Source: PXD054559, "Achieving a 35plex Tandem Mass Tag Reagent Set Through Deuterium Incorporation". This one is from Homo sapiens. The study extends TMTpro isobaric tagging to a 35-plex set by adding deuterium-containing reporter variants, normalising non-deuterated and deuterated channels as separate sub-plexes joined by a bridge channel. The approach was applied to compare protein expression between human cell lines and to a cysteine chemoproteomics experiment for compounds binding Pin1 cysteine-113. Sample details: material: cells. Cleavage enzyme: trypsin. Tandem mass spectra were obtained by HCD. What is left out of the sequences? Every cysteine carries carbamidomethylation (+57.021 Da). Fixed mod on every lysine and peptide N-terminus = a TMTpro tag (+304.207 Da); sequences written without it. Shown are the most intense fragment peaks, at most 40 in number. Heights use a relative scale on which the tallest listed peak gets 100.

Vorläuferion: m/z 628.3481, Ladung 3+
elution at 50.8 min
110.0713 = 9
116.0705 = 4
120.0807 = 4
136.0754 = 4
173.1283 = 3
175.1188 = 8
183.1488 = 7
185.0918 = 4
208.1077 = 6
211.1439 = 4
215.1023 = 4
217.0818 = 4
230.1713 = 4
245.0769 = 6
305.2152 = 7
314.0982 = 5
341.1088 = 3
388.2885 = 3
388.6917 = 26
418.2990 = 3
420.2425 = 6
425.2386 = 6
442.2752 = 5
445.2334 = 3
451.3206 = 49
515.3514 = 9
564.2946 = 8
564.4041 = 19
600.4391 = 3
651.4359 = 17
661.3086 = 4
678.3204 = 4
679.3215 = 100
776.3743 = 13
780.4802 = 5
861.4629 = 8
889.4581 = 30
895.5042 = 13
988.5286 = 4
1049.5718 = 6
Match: DSGDPLVDESLK (confidence 99%)
Calculated mass: 1882.0181 Da | Explained intensity: 73% | Bonds covered: 10 of 11 | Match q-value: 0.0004 | Protein: General transcription factor II-I repeat domain-containing protein 1 (GTF2IRD1, Q9UHL9) | Residues the ladder does not order: S2-G3
Annotation: [(451.3206, "y1+"), (564.4041, "y2+"), (651.4359, "y3+"), (780.4802, "y4+"), (895.5042, "y5+"), (420.2425, "b1+"), (564.2946, "b3+"), (679.3215, "b4+"), (776.3743, "b5+"), (889.4581, "b6+"), (988.5286, "b7+"), (661.3086, "b4-H2O+"), (861.4629, "a6+"), (183.1488, "internal PL-CO"), (211.1439, "internal PL"), (215.1023, "internal VD"), (217.0818, "internal ES"), (245.0769, "internal DE"), (425.2386, "internal DPLV"), (305.2152, "cleaved tag")]